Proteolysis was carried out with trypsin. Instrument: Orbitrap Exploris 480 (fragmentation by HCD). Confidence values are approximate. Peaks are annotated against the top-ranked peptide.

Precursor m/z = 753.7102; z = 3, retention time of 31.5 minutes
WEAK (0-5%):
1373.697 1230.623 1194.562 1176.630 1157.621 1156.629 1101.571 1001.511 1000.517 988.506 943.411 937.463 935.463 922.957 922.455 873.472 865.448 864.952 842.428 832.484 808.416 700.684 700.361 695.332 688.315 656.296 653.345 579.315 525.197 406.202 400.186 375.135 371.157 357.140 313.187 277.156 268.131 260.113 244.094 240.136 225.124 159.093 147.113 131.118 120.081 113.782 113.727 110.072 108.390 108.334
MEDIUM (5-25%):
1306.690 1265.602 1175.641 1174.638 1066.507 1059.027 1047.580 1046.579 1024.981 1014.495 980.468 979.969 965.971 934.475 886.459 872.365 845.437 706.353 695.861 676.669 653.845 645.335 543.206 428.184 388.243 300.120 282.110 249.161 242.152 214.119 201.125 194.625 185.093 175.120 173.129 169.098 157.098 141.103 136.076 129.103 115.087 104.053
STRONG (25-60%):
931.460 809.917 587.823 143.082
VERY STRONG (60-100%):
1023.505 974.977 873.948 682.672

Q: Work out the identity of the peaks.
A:
mz,ion
175.120,y1
388.243,y3
194.625,y3^2
1174.638,y10
587.823,y10^2
645.335,y11^2
695.861,y12^2
809.917,y14^2
845.437,y15^2
873.948,y16^2
931.460,y17^2
974.977,y18^2
1023.505,y19^2
682.672,y19^3
1059.027,y20^2
706.353,y20^3
143.082,b2
214.119,b3
886.459,y7-17
1156.629,y10-18
1157.621,y10-17
579.315,y10-17^2
1373.697,y12-17
922.455,y17-18^2
965.971,y18-18^2
1014.495,y19-18^2
115.087,a2
141.103,AP-28 internal
157.098,PS-28 internal
169.098,AP internal
173.129,SI-28 internal
185.093,PS internal
201.125,SI internal
240.136,AAP internal
244.094,DGA internal
282.110,PSD-18 internal
300.120,PSD internal
357.140,PSDG internal
371.157,APSD internal
543.206,PSDGAD internal
159.093,immonium W
922.957,y17-18^2 M+1
1175.641,y10 M+1

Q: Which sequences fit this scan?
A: AAAPSDGADITDASIWTLDGRR
Estimated confidence: 99%